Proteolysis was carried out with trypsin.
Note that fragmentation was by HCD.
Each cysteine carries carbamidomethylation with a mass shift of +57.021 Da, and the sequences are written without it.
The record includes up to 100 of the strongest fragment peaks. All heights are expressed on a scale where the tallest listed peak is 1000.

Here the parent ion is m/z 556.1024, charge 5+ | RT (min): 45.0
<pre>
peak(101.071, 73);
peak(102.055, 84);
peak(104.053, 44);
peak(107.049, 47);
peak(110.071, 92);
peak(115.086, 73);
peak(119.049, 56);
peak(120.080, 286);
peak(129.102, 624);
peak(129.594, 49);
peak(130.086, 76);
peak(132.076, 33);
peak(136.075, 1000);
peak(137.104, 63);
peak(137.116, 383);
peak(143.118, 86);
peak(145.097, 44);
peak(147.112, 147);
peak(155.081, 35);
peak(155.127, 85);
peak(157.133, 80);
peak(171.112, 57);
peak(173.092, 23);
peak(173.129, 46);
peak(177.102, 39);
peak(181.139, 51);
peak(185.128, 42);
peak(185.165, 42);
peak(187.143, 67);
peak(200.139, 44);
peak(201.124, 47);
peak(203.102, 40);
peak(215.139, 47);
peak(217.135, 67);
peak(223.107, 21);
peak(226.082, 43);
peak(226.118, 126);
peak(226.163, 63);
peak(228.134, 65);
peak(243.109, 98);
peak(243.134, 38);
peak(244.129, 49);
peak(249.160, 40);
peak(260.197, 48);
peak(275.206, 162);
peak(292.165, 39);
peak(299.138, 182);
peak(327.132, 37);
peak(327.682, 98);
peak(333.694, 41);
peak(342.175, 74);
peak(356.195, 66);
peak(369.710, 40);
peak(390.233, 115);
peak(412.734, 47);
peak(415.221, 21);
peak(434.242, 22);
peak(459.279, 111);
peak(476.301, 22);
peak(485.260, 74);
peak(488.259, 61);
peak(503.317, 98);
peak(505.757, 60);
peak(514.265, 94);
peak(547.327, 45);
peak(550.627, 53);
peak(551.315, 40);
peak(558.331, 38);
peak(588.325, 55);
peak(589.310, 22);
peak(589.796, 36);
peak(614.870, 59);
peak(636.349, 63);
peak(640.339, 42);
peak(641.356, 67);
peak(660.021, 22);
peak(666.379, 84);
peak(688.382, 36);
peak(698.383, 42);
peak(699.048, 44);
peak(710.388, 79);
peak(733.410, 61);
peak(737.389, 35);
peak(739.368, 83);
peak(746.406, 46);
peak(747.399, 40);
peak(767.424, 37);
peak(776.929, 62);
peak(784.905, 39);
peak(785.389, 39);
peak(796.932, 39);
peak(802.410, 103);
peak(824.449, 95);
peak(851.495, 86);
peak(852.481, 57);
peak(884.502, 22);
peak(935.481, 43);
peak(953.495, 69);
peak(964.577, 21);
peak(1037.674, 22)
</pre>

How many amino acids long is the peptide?
24 residues in total.

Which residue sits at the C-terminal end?
Lysine, i.e. K.

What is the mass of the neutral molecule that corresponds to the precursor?
The m/z less the proton mass (1.00728), all multiplied by 5, is 2775.476 Da.

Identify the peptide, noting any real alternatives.
YYKNIGLGFKTPKEAIEGTYIDKK
Confidence: 99%

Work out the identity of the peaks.
102.055: E immonium | 120.080: F immonium | 129.102: y1-18 | 129.594: y2-17^2 | 130.086: y1-17 | 136.075: Y immonium | 147.112: y1 | 228.134: int(GLG) | 275.206: y2 | 299.138: a2 | 327.132: b2 | 333.694: y5^2 | 356.195: y9^3 | 390.233: y3 | 412.734: y7^2 | 503.317: y4 | 666.379: y5 | 699.048: y19^3 | 737.389: y13-18^2 | 739.368: b6 | 746.406: y13^2 | 747.399: b13-17^2 | 767.424: y6 | 796.932: y14^2 | 824.449: y7 | 935.481: y8-18 | 953.495: y8

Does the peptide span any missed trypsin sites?
The sequence shows 4: after K3, K10, K13 and K23.

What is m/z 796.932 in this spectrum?
The signal at m/z 796.932 is annotated y14^2: the last 14 residues (TPKEAIEGTYIDKK), charge 2+.

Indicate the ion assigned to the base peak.
mz=136.075; ion=Y immonium; description=the immonium ion of tyrosine

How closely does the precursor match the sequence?
Calc. m/z 556.1042, error -3.3 ppm.